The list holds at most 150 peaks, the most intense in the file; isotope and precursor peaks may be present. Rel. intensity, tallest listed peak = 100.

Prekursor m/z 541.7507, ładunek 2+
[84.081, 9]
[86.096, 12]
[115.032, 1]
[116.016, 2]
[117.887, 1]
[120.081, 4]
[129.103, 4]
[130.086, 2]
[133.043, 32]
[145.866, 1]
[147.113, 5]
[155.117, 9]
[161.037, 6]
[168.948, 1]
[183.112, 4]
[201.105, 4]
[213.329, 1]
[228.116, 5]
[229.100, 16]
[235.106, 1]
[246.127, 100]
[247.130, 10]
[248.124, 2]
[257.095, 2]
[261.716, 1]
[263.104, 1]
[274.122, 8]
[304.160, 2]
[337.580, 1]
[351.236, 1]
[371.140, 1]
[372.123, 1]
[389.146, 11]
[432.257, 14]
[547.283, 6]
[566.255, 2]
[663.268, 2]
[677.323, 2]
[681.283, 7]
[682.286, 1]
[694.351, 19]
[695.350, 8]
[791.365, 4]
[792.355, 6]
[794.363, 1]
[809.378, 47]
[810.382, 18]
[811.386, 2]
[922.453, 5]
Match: C[Carbamidomethyl]LDFDREK - firm
Modified residues: carbamidomethylation on C1 | Elemental formula: C45H71N13O16S | Precursor mass error: +0.6 ppm | Matched intensity: 81% | Bonds covered: 6 of 7 | Source protein: Urease subunit alpha (ureA, P14916) | Residues: 153-160 | Observed mass: 1081.487 Da | Order not fixed by the main ion series: R6-E7
Ion assignments: 84.081 is imm(K-NH3), 86.096 is imm(L/I), 120.081 is imm(F), 129.103 is y1-H2O, 130.086 is y1-NH3, 133.043 is a1, 147.113 is y1, 235.106 is internal-DF-CO, 246.127 is a2, 247.130 is a2 isotope, 263.104 is internal-DF, 274.122 is b2, 371.140 is b3-H2O, 389.146 is b3, 432.257 is y3, 547.283 is y4, 677.323 is y5-NH3, 694.351 is y5, 695.350 is y5 isotope, 791.365 is y6-H2O, 792.355 is y6-NH3, 809.378 is y6, 810.382 is y6 isotope, 811.386 is y6 2nd isotope, 922.453 is y7

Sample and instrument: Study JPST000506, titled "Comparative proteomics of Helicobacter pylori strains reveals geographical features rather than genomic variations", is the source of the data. Sample conditions: organism: Helicobacter pylori. Proteins were cut into peptides with trypsin.